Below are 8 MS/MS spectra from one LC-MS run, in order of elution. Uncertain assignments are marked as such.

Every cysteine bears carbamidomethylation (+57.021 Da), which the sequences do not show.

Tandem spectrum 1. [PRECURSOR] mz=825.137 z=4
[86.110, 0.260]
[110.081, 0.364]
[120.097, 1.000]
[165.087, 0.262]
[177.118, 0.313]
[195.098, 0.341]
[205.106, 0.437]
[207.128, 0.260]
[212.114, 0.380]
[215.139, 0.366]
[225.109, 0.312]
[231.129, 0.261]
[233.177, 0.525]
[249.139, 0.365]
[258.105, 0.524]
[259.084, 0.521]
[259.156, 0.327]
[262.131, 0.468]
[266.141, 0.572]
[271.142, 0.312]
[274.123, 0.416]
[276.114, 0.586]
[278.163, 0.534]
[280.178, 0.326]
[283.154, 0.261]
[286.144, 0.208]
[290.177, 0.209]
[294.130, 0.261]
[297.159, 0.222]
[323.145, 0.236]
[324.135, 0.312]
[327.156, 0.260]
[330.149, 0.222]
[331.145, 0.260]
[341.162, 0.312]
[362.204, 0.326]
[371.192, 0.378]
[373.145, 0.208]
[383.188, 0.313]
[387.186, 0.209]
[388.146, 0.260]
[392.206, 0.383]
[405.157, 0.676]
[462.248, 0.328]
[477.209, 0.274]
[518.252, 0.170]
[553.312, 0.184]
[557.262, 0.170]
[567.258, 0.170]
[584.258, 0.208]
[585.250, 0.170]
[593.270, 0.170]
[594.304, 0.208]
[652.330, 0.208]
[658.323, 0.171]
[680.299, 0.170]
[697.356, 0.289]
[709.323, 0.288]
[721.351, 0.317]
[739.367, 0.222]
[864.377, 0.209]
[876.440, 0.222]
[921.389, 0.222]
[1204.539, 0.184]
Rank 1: M[Oxidation]QEFLGFGVVGNFAGHLEQAGESHSFINMK
Assignment confidence: toss-up, 60%
Runners-up: none of these (toss-up, 40%)
Labelled peaks: 405.157 is b3, 276.114 is b2, 278.163 is y2, 259.084 is b2-NH3, 392.206 is y3, 721.351 is y6-H2O, 739.367 is y6, 876.440 is y7, 652.330 is y5, 658.323 is b6-CH4SO

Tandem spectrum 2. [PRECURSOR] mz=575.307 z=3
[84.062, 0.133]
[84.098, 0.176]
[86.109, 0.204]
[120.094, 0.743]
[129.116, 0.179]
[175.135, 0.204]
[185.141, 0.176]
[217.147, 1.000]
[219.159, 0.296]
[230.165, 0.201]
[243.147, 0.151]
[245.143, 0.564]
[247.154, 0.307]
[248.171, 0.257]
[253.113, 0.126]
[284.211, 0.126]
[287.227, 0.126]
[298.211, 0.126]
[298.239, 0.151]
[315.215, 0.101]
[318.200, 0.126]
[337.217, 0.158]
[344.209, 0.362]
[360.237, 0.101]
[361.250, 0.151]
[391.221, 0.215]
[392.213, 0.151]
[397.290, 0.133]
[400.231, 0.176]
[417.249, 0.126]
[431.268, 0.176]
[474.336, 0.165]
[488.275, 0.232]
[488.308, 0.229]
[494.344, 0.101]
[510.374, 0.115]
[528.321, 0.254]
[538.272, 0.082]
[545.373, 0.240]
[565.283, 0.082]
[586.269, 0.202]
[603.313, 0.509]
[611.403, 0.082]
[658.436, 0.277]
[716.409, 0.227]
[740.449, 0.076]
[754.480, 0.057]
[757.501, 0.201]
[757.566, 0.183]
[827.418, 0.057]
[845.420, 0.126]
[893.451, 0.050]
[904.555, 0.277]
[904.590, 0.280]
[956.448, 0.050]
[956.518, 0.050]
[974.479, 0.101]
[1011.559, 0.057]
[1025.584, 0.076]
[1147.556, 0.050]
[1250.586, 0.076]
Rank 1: VFLNYLEELDALER
Assignment confidence: toss-up, 50%
Runners-up: VFINYLEELDALER (toss-up, 50%)
These differ only by I and L, which have the same mass.
Labelled peaks under the best match: 603.313 is y5, 247.154 is b2, 219.159 is a2, 488.275 is y4, 716.409 is y6, 586.269 is y5-NH3, 129.116 is imm(R), 400.231 is y3-NH3, 417.249 is y3, 845.420 is y7, 360.237 is b3, 974.479 is y8, 1250.586 is y10, 827.418 is y7-H2O, 956.448 is y8-H2O
Likely co-fragmented peptide: FPFVIALLTK, 2+, precursor 574.86. Ions: 361.250 is y3, 474.336 is y4, 545.373 is y5, 904.590 is y8

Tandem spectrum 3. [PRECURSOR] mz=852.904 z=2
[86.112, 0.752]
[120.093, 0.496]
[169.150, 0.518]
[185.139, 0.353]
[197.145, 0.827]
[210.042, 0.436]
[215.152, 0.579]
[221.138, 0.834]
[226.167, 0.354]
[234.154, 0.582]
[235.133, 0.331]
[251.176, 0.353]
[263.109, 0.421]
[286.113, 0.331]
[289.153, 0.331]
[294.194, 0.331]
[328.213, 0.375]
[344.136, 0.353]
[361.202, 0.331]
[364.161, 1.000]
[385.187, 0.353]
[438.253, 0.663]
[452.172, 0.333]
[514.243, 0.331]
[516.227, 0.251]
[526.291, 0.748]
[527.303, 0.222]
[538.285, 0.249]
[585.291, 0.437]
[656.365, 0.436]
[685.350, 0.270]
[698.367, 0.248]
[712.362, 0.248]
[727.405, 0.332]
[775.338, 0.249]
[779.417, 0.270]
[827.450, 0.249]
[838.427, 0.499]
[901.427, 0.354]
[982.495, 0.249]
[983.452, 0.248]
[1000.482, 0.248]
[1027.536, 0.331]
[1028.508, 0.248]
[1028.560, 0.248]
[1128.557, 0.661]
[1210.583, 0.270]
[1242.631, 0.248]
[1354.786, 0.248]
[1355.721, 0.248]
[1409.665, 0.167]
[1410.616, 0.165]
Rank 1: TFDMPVLMNAFGSFK
Assignment confidence: very likely, 90%
PTMs: none
Explained intensity: 12%
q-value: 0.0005
Labelled peaks: 364.161 is b3, 585.291 is y5, 656.365 is y6, 901.427 is y8, 1210.583 is y11

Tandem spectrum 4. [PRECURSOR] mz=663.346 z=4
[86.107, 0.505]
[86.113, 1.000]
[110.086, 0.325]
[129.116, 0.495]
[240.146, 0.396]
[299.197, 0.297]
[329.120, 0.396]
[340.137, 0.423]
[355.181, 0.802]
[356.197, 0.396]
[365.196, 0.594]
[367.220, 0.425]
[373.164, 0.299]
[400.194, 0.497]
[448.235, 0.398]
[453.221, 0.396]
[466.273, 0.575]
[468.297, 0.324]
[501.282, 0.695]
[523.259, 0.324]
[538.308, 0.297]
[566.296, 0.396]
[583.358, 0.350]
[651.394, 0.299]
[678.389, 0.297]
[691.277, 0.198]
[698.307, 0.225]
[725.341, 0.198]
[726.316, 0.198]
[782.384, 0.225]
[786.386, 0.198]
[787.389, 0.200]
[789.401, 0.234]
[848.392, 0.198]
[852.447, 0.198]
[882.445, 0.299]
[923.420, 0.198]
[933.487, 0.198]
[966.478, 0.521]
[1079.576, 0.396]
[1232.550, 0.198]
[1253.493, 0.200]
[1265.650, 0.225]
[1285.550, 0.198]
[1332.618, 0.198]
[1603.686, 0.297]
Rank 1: AGGLGNLIADMLGSDSVIGGHLTPEQK
Assignment confidence: very likely, 90%
PTMs: none
Explained intensity: 28%
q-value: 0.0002
Labelled peaks: 501.282 is y4, 966.478 is y9, 356.197 is b5, 453.221 is b6-NH3, 566.296 is b7-NH3, 1079.576 is y10, 373.164 is internal LGSD, 882.445 is b10, 678.389 is b8-H2O, 1265.650 is y12, 725.341 is y14-H2O++, 852.447 is y7, 933.487 is y18-H2O++

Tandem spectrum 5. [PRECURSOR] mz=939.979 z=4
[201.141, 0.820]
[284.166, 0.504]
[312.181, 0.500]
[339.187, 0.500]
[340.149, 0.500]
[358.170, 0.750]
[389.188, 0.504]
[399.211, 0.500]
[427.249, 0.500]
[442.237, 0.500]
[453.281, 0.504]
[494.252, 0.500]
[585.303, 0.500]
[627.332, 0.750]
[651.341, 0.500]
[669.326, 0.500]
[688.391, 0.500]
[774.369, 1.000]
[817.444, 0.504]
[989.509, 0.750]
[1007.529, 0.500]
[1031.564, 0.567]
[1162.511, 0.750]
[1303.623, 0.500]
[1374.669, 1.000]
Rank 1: EMRPIFSQNSIALELSPLEVQDIDTLEDLELAK
Assignment confidence: very likely, 90%
PTMs: none
Explained intensity: 41%
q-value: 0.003
Labelled peaks: 774.369 is b6, 1374.669 is b12, 627.332 is b5, 989.509 is b8, 1031.564 is y9, 389.188 is a3, 817.444 is y7, 688.391 is y6, 1303.623 is b11

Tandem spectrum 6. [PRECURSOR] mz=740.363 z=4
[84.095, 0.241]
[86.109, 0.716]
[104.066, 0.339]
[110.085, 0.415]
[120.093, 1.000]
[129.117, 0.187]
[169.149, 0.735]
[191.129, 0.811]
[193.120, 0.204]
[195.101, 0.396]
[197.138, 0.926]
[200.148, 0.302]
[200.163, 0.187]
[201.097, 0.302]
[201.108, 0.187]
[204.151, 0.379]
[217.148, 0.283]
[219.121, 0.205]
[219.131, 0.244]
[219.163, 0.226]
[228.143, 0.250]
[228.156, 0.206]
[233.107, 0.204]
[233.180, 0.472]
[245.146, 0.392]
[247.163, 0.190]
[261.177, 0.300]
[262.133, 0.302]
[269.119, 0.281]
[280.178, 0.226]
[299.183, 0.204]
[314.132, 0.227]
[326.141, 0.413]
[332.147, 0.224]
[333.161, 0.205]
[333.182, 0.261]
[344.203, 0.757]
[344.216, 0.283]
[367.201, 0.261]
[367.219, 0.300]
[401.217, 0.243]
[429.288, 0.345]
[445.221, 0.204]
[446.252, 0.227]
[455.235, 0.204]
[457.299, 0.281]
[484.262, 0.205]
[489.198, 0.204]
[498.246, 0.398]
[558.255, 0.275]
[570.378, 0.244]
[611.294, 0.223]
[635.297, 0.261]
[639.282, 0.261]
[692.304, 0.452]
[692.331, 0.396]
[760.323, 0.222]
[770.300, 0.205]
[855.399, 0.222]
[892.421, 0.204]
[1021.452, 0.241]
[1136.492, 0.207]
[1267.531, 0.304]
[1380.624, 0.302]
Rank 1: AFNLAEMLMTPVFLLMDETVGHMYGK
Assignment confidence: very likely, 90%
PTMs: none
Explained intensity: 18%
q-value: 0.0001
Labelled peaks: 498.246 is y4, 692.331 is y6, 1267.531 is y11, 201.097 is b2-H2O, 1380.624 is y12, 367.201 is y3, 635.297 is y5, 1021.452 is b9, 446.252 is b4, 760.323 is b7-NH3, 1136.492 is y10, 219.121 is b2, 333.161 is b3, 892.421 is y8

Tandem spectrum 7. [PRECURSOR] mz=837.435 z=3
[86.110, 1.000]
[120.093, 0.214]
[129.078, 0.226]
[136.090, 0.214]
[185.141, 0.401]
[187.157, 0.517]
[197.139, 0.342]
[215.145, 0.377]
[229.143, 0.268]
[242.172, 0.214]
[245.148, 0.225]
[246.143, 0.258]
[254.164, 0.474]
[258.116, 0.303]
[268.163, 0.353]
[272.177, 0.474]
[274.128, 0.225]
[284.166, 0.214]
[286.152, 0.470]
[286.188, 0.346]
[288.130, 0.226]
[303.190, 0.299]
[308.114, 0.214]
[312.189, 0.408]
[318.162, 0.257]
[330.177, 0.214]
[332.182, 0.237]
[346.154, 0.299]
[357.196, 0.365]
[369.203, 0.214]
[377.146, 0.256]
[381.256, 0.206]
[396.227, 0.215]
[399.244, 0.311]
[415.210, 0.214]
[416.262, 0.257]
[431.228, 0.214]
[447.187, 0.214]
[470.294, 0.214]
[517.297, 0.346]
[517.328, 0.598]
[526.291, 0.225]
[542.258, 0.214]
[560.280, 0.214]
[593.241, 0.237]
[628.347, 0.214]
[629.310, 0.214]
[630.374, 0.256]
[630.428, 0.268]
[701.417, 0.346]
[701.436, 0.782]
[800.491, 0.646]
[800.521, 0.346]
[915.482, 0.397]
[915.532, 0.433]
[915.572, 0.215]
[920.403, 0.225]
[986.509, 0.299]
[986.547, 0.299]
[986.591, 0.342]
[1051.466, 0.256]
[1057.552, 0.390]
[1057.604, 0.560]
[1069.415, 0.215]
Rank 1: LTLDTFCSMLGTLAADVALTLGAR
Assignment confidence: very likely, 90%
PTMs: only the fixed ones
Explained intensity: 27%
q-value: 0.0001
Labelled peaks: 701.436 is y7, 800.491 is y8, 1057.604 is y11, 286.152 is y3-NH3, 915.532 is y9, 215.145 is b2, 517.297 is y5, 399.244 is y4-NH3, 986.547 is y10, 416.262 is y4, 630.374 is y6, 1051.466 is b9-H2O, 526.291 is b5-H2O, 920.403 is b8-H2O

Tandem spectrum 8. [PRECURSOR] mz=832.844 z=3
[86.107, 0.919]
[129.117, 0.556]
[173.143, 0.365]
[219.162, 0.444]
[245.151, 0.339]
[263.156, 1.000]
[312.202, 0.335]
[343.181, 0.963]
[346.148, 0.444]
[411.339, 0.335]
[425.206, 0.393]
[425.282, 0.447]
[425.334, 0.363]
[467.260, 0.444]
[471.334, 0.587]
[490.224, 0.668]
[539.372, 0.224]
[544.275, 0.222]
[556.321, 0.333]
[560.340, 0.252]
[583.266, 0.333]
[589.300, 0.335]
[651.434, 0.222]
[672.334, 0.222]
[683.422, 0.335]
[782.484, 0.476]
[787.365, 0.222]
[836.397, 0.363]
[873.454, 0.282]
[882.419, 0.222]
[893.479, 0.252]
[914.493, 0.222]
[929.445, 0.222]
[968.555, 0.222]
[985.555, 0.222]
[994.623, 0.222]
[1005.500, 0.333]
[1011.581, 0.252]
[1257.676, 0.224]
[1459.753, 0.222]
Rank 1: VFNEVPTILMILIVILVVVKPF
Assignment confidence: toss-up, 60%
Runners-up: none of these (toss-up, 40%)
Labelled peaks: 343.181 is b3-H2O, 490.224 is b4, 589.300 is b5, 1257.676 is b11

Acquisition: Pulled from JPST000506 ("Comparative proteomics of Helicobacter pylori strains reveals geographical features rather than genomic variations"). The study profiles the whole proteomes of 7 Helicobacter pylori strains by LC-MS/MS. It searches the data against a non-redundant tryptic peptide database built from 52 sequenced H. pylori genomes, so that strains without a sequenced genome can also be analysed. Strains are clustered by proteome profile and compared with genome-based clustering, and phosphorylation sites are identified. The sample: organism: Helicobacter pylori. Cleaved with trypsin.